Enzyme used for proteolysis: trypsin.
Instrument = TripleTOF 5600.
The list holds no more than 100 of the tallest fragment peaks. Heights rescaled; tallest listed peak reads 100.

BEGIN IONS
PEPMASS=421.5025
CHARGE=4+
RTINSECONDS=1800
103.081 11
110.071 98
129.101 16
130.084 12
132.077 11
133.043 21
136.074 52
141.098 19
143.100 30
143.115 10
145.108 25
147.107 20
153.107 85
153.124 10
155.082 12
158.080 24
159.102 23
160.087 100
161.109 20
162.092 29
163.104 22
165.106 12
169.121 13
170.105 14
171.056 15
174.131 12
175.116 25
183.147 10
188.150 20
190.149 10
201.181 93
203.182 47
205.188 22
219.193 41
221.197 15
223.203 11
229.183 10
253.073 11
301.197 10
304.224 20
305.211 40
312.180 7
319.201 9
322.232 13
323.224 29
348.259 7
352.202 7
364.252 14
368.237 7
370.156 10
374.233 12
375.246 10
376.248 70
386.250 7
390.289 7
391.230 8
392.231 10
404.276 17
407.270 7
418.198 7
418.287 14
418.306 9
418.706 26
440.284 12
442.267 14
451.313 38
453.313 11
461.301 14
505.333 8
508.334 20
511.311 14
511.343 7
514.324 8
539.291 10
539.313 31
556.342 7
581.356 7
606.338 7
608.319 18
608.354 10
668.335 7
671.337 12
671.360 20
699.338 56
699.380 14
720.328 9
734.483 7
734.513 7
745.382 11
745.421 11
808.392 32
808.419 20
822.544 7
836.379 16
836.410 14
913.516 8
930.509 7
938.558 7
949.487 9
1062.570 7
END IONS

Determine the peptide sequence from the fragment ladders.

The 4+ precursor ion, m/z 421.5025, has neutral mass 1681.981 Da.

y ladder as read from the C-terminus, with water plus a proton (19.018) as the base:
y1 451.313: +432.295 = K(+304.21)
y2 508.334: +57.021 = G
y4 734.513: +226.179 = possibly L/I + L/I
Remainder from the last y ion to MH+: 948.48 = a gap of unknown composition

The b series is read from the N-terminus and starts from a proton (1.007):
b1 376.248: +375.241 = A with the terminal +304.21
b2 539.313: +163.065 = Y
b3 699.338: +160.025 = C(+57.02)
b4 836.410: +137.072 = H
b5 949.487: +113.077 = L/I
b6 1062.570: +113.083 = L/I
Spacing between the final b ion and MH+ minus water: 602.41 = a gap of unknown composition

b 1062.570 plus y 508.334 differs from the neutral mass plus two protons by 113.09 = L/I

The matched sequence, [iTRAQ8plex]-AYC[Carbamidomethyl]HILLGK[iTRAQ8plex], has a theoretical mass of 1681.980 Da. The mass differences alone cannot distinguish L from I.

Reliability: very high, 99%
Marked peaks: imm H = 110.071, b1+ = 376.248, b3+ = 699.338, imm Y = 136.074, whole tag = 305.211, y1+ = 451.313, b2+ = 539.313, b4++ = 418.706, imm C(cam) = 133.043, y2+ = 508.334, a3+ = 671.360, a2+ = 511.311, b4+ = 836.410, b5+ = 949.487, b6+ = 1062.570, a1+ = 348.259, y4+ = 734.513